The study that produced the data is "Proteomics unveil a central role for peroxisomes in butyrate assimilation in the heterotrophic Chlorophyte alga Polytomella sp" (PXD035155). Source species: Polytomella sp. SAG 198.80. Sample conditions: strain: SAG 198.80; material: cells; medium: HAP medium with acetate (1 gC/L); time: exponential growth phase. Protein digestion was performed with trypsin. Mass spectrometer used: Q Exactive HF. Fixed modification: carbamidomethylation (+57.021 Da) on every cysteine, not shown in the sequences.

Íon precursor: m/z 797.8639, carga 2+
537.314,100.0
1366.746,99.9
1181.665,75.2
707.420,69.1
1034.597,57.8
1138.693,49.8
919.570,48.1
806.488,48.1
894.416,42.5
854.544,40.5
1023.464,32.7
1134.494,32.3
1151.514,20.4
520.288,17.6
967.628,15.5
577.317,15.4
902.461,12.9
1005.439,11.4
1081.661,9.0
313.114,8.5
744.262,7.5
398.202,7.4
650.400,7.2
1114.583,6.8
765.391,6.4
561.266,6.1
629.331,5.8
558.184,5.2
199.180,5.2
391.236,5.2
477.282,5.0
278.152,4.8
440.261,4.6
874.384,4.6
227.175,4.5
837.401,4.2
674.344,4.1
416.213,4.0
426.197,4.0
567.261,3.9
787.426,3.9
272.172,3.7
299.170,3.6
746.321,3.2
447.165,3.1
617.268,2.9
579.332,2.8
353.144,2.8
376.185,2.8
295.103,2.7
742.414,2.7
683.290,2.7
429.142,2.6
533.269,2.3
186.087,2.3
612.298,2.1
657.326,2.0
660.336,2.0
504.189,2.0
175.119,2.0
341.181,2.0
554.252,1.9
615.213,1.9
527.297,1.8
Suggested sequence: EGSGLQEGMEWLMK, 99%
Modified residues: none
Chemical formula: C68H107N17O23S2
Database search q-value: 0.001
Source protein: ADP-ribosylation factor-like protein 3 (PPAR00522_LOCUS6771, A0A7S0YB38)
Protein positions: 161-174
Measured neutral mass: 1593.713 Da
Peak assignments: 278.152 is y2, 391.236 is y3, 577.317 is y4, 837.401 is y6, 894.416 is y7, 1023.464 is y8, 1151.514 is y9, 1005.439 is y8-H2O, 1134.494 is y9-NH3, 567.261 is y9-H2O++, 313.114 is b4-H2O, 426.197 is b5-H2O, 554.252 is b6-H2O, 683.290 is b7-H2O